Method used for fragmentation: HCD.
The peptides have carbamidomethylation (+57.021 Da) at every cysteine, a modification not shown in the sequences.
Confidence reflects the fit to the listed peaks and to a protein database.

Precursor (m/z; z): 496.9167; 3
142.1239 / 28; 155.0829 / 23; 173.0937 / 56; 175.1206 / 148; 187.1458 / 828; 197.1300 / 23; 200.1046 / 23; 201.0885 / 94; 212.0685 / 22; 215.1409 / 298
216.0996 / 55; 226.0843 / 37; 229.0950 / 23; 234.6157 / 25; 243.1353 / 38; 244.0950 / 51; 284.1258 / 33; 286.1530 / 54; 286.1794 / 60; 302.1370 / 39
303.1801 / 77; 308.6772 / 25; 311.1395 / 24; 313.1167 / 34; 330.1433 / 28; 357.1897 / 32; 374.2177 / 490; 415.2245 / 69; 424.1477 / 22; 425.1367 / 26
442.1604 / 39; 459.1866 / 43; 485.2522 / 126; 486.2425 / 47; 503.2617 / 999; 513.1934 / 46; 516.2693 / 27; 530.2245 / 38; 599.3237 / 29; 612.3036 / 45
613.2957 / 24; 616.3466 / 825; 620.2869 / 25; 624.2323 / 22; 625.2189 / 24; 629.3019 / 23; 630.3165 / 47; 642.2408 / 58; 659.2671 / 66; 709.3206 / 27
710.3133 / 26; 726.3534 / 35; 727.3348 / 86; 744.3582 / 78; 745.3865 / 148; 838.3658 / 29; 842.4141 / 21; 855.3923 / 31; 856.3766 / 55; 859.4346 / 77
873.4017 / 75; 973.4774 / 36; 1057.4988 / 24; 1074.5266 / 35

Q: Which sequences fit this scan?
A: TIAETNNELEAQR 99%

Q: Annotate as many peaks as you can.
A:
173.0937,internal AE-CO
175.1206,y1+
187.1458,a2+
197.1300,b2-H2O+
200.1046,internal AQ
201.0885,internal AE
215.1409,b2+
216.0996,internal TN
226.0843,internal NE-H2O
229.0950,internal NN
243.1353,internal EL
244.0950,internal NE
284.1258,internal AET-H2O
286.1530,y2-NH3+
286.1794,b3+
302.1370,internal AET
303.1801,y2+
308.6772,y5++
330.1433,internal TNN
357.1897,y3-NH3+
374.2177,y3+
415.2245,b4+
459.1866,internal ETNN
485.2522,y4-H2O+
503.2617,y4+
516.2693,b5+
599.3237,y5-NH3+
612.3036,b6-H2O+
616.3466,y5+
630.3165,b6+
726.3534,b7-H2O+
727.3348,b7-NH3+
744.3582,b7+
745.3865,y6+
842.4141,y7-NH3+
855.3923,b8-H2O+
856.3766,b8-NH3+
859.4346,y7+
873.4017,b8+
973.4774,y8+
1057.4988,y9-NH3+
1074.5266,y9+

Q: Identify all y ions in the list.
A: y1, y2, y3, y4, y5, y6, y7, y8 and y9.

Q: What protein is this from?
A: Tektin-2 (TEKT2, Q9UIF3), residues 246 to 258.

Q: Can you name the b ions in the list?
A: b2, b3, b4, b5, b6, b7 and b8.